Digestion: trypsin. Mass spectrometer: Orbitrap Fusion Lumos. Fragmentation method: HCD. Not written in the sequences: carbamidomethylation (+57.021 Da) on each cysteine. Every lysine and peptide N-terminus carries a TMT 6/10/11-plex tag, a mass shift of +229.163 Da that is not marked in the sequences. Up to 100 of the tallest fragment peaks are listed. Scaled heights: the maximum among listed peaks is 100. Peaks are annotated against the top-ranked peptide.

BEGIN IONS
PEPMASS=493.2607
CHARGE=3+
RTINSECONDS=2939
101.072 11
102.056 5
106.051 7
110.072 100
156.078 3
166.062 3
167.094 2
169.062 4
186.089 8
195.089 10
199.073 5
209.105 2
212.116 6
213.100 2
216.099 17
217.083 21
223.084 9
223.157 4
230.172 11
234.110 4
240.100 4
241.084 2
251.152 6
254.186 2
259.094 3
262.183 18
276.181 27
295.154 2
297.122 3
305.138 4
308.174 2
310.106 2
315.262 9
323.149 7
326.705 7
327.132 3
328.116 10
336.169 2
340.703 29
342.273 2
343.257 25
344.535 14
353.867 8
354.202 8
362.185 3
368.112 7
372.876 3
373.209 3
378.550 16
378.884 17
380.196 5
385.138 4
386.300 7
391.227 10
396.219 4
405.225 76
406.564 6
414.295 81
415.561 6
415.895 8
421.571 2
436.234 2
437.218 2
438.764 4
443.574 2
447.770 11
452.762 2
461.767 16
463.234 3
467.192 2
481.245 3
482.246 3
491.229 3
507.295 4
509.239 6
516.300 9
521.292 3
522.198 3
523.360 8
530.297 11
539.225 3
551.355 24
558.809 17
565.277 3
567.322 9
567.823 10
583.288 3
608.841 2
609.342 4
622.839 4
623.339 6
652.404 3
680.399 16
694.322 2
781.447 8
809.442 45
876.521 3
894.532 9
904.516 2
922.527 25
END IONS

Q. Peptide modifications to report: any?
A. No, there is none to report.

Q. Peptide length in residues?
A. Number of residues: 11.

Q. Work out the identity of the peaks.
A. 110.072: immonium H; 414.295: b2; 405.225: b5(2+); 809.442: b5; 340.703: b4(2+); 276.181: b3(2+); 343.257: b1; 922.527: b6; 551.355: b3; 217.083: y2-17; 216.099: y2-18; 558.809: b8(2+); 680.399: b4; 461.767: b6(2+); 101.072: immonium Q; 230.172: whole tag; 530.297: b7(2+); 195.089: internal HG; 315.262: a1; 894.532: a6; 781.447: a5; 523.360: a3; 186.089: internal GQ; 106.051: y1; 323.149: internal HGQ; 386.300: a2; 251.152: internal IH; 509.239: internal HEEI; 623.339: b9(2+) iso1; 380.196: internal EIH; 102.056: immonium E; 234.110: y2; 223.157: internal IH-28; 622.839: b9(2+); 396.219: b5-18(2+); 539.225: y5-17; 652.404: a4; 259.094: internal EE; 362.185: internal EIH-18; 521.292: b7-18(2+); 308.174: internal IHG; 467.192: internal AHEE; 436.234: internal IHGQ; 241.084: internal EE-18; 452.762: b6-18(2+); 904.516: b6-18; 167.094: internal HG-28; 209.105: internal AH; 437.218: internal EIHG

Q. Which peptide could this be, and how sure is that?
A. IAHEEIHGQQS (high, 99%)